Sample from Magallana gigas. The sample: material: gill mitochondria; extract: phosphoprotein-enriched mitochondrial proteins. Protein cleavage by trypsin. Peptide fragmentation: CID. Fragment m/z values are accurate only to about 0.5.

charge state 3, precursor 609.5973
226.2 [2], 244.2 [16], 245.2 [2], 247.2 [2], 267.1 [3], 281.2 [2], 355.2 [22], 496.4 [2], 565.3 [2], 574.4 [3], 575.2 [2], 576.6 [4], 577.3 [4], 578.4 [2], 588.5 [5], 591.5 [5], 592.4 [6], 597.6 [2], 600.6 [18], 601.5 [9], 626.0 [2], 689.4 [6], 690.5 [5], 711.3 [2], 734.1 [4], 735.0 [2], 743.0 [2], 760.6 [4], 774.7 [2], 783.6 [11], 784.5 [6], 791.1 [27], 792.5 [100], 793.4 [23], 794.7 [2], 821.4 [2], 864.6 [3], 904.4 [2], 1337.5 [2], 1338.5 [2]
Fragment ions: {"244.2": "y2+ +PK", "626.0": "y11++", "734.1": "y13++ +SE", "791.1": "y14++ +N", "864.6": "y15++ +M(ox)", "247.2": "b2+ +VM(ox)", "577.3": "b5+ +NSE", "792.5": "b14++", "226.2": "y2-H2O+", "588.5": "y10-H2O++", "783.6": "b14-H2O++", "578.4": "b5+ iso1"}
Hits:
1) VM(ox)NSEGEMTEKSEDPK - 0.99
Modifications: oxidation on M2
Elemental formula: C72H119N19O32S2
Mass error: -0.5 ppm
Intensity explained: 56%
Cleavages seen: 5 of 15
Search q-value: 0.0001
Order not fixed by the main ion series: S4-E5, G6-D14, P15-K16